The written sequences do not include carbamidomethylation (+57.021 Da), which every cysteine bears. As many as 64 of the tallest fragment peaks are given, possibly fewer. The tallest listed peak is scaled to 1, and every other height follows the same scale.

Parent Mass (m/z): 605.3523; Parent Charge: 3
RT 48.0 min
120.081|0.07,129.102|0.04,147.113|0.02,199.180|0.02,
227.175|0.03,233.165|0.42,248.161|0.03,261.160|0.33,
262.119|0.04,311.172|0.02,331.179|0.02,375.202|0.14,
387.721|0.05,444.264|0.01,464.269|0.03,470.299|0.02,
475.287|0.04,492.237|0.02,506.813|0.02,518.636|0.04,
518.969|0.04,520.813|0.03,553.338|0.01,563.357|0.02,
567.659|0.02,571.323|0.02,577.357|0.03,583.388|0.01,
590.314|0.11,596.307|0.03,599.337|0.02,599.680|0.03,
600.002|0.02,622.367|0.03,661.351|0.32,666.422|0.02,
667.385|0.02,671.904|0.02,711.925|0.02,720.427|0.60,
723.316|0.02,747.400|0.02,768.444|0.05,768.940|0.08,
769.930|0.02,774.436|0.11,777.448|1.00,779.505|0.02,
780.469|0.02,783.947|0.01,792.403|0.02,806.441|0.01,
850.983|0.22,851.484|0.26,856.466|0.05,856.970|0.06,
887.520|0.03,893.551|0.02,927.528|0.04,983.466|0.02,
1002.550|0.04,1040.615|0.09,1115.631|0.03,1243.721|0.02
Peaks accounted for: 777.448 y14(2+), 720.427 y13(2+), 233.165 a2, 261.160 b2, 661.351 y6, 851.484 y15(2+) 13C, 850.983 y15(2+), 375.202 b3, 590.314 y5, 774.436 y7, 1040.615 b9, 768.940 y14-17(2+), 120.081 imm. F, 387.721 y7(2+), 768.444 y14-18(2+), 262.119 int FN, 518.969 y14(3+) 13C, 927.528 b8, 129.102 y1-18, 518.636 y14(3+), 1002.550 y9, 475.287 y4, 622.367 y11(2+), 248.161 y2, 887.520 y8, 520.813 b9(2+), 1115.631 y10, 227.175 int LL, 577.357 b10(2+), 599.680 precursor-17(3+), 464.269 b8(2+), 147.113 y1, 666.422 int PVKIDL, 331.179 y6(2+), 567.659 y15(3+), 311.172 int NPV, 199.180 int LL-28, 571.323 b5, 671.904 y12(2+), 1243.721 y11, 470.299 int KIDL, 783.947 b14(2+), 553.338 int PVKID, 444.264 y8(2+)
Potential peptides:
* IFNPVKIDLLADQVTK - 99%
Molecular formula: C84H140N20O24 | Calculated mass: 1813.0349 Da | Mass error: +0.1 ppm | Cleavages seen: 14 of 15 | Order taken from the database: Q13-V14

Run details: Sample details: run type: standard. The technique used to fragment the peptides was HCD. Source: synthetic peptides.